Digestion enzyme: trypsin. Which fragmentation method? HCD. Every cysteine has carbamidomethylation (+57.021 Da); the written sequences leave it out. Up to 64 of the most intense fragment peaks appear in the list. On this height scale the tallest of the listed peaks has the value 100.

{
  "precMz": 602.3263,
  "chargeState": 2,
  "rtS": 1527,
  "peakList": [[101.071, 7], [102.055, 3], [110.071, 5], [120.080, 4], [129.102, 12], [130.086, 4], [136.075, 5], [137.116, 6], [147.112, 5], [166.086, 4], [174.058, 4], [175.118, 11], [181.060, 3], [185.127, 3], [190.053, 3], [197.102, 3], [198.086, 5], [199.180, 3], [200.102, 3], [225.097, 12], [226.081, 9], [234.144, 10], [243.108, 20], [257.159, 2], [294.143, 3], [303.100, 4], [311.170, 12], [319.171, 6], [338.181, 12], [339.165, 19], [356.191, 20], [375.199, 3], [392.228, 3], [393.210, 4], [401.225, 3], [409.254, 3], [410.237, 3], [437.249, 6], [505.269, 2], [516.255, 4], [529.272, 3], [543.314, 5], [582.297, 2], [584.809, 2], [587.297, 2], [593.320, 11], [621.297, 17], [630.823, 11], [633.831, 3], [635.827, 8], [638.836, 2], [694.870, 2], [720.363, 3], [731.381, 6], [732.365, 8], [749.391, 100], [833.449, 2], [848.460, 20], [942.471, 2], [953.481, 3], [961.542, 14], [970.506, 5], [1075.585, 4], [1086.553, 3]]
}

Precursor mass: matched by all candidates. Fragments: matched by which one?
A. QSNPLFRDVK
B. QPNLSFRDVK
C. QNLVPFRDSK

Select C (QNLVPFRDSK). b and y ions that find a matching peak: 3 for A, 3 for B and 12 for C.

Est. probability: 0.99
Peak annotations:
* 147.112 = y1+
* 234.144 = y2+
* 505.269 = y4+
* 749.391 = y6+
* 375.199 = y6++
* 848.460 = y7+
* 961.542 = y8+
* 1075.585 = y9+
* 243.108 = b2+
* 356.191 = b3+
* 970.506 = b8+
* 529.272 = b9++
* 129.102 = y1-H2O+
* 130.086 = y1-NH3+
* 731.381 = y6-H2O+
* 732.365 = y6-NH3+
* 225.097 = b2-H2O+
* 226.081 = b2-NH3+
* 338.181 = b3-H2O+
* 339.165 = b3-NH3+
* 437.249 = b4-H2O+
* 953.481 = b8-NH3+
* 101.071 = a1+
* 593.320 = precursor-H2O++
* 401.225 = internal PFR
* 516.255 = internal PFRD
* 120.080 = imm F